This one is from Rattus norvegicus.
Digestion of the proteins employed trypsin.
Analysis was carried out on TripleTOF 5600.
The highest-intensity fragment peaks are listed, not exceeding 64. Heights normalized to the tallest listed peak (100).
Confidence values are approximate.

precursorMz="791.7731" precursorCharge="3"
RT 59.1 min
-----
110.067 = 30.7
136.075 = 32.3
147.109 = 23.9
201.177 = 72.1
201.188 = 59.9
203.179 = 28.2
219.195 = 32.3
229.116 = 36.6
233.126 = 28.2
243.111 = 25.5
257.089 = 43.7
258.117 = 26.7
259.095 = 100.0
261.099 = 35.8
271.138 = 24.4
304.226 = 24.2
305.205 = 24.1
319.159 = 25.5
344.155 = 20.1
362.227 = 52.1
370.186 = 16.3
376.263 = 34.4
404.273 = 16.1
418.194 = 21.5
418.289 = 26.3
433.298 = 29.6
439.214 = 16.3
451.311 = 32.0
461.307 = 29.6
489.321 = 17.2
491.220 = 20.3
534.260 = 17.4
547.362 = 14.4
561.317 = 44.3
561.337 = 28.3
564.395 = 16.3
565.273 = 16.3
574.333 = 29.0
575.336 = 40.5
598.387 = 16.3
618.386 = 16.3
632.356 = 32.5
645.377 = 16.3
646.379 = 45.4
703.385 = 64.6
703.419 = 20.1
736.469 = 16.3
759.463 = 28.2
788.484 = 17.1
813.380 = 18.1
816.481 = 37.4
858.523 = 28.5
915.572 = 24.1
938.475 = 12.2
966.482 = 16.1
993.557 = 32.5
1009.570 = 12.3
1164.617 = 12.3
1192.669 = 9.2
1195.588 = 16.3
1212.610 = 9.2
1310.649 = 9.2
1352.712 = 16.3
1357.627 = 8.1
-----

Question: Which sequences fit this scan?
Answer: [iTRAQ8plex]-GVNAIVYMIDAADREK[iTRAQ8plex]
How sure: 0.99

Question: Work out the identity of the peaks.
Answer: 136.08 (imm. Y) | 362.23 (b1) | 433.30 (a2) | 451.31 (y1) | 461.31 (b2) | 575.34 (b3) | 618.39 (a4) | 646.38 (b4) | 736.47 (y3) | 759.46 (b5) | 858.52 (b6) | 993.56 (y6) | 1352.71 (y9)